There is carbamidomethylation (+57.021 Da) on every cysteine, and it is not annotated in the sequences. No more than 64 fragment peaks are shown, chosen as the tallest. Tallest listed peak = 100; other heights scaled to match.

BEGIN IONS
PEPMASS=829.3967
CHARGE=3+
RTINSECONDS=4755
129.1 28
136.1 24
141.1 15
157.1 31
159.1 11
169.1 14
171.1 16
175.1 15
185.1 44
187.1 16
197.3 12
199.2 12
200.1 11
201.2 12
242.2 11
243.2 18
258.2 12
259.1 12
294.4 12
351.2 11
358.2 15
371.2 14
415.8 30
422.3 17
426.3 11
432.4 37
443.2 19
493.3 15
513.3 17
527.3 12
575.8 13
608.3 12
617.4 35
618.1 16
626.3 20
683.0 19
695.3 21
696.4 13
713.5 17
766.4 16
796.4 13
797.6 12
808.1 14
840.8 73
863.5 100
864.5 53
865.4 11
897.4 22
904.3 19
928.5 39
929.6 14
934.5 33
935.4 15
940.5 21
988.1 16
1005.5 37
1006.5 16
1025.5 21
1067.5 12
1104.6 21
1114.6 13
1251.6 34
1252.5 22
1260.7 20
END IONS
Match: ALEEGGAM[Oxidation]EYTTIVAAPASDAAGFK
How sure: firm, 99%
Modified residues: oxidation on M8 | Molecular formula: C108H168N26O39S | Calculated mass: 2485.1683 Da | Precursor error: -0.0 ppm | Explained intensity: 46% | Taxon: Mycolicibacterium smegmatis | Measured neutral mass: 2485.168 Da | Order not shown by the fragments: A1-L2, G5-E9, T11-I13, G23-K25
Fragment annotation:
129.1: y1-H2O
136.1: immonium Y
157.1: a2
185.1: b2
351.2: y3
422.3: y4
432.4: y9^2+
443.2: b4
493.3: y5
608.3: y6
626.3: b12-H2O^2+
683.0: b13-H2O^2+
695.3: y7
766.4: y8
863.5: y9
864.5: y9 iso1
904.3: b9
934.5: y10
935.4: y10 iso1
1005.5: y11
1006.5: y11 iso1
1067.5: b10
1104.6: y12

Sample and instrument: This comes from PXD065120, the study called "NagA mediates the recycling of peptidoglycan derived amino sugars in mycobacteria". Sampled organism(s): Mycolicibacterium smegmatis. The digest was prepared with trypsin. Instrument of acquisition: Orbitrap Fusion. Fragment masses are of low resolution, good to about 0.5 m/z.